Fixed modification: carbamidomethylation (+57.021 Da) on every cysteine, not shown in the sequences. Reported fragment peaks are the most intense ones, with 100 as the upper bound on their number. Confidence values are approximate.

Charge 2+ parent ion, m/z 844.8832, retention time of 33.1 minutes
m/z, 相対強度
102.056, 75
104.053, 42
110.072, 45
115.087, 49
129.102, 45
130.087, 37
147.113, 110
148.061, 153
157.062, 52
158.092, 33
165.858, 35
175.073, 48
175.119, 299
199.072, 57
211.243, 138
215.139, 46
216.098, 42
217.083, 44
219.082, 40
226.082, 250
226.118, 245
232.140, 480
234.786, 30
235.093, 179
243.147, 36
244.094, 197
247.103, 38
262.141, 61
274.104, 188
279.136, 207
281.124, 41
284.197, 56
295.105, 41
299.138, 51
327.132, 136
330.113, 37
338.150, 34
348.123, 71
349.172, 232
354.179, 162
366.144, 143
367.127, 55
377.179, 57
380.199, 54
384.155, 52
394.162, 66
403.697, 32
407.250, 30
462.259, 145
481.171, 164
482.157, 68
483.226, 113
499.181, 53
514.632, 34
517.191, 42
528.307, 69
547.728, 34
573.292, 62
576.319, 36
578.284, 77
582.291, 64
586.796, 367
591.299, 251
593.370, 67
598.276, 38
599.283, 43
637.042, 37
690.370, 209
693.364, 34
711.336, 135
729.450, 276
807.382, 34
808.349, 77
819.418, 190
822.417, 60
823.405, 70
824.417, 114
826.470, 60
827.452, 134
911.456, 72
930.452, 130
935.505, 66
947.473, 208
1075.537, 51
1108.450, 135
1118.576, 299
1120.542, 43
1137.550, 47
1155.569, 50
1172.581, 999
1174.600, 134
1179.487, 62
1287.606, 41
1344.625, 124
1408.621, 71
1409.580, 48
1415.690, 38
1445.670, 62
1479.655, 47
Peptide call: ENTGDPQQEVELSDK
Estimated confidence: secure, 99%
Lower-ranked matches: none in contention
Theoretical neutral mass: 1687.7537 Da | Matched intensity: 48% | Bonds covered: 13 of 14
Peak assignments: y1 at 147.113 | y2 at 262.141 | y3 at 349.172 | y4 at 462.259 | y5 at 591.299 | y6 at 690.370 | y7 at 819.418 | y8 at 947.473 | y9 at 1075.537 | y10 at 1172.581 | y10^2 at 586.796 | y11 at 1287.606 | y12 at 1344.625 | y13 at 1445.670 | b2 at 244.094 | b5 at 517.191 | y1-H2O at 129.102 | y1-NH3 at 130.087 | y5-H2O at 573.292 | y8-NH3 at 930.452 | y10-NH3 at 1155.569 | y10-NH3^2 at 578.284 | b2-H2O at 226.082 | b3-H2O at 327.132 | b4-H2O at 384.155 | b5-H2O at 499.181 | a1 at 102.056 | a2 at 216.098 | internal PQ at 226.118 | internal TGD at 274.104 | internal PQQ at 354.179 | internal PQQEV at 582.291 | internal PQQEVE at 711.336

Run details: The sample was prepared from Bacillus amyloliquefaciens. Shotgun proteomic profiling of the secreted proteins of the biocontrol strain Bacillus amyloliquefaciens Ba168 to identify antimicrobial proteins active against apple blue mold (Penicillium expansum). A single culture supernatant protein sample was analysed; no comparative groups. Experimental condition: strain: Ba168 (CGMCC 6462); material: culture supernatant proteins; medium: inorganic nitrogen medium (glucose, ammonium sulfate); time: 72 h; extract: ammonium sulfate precipitate, tryptic digest. The protease used was trypsin. Data acquired on Q Exactive.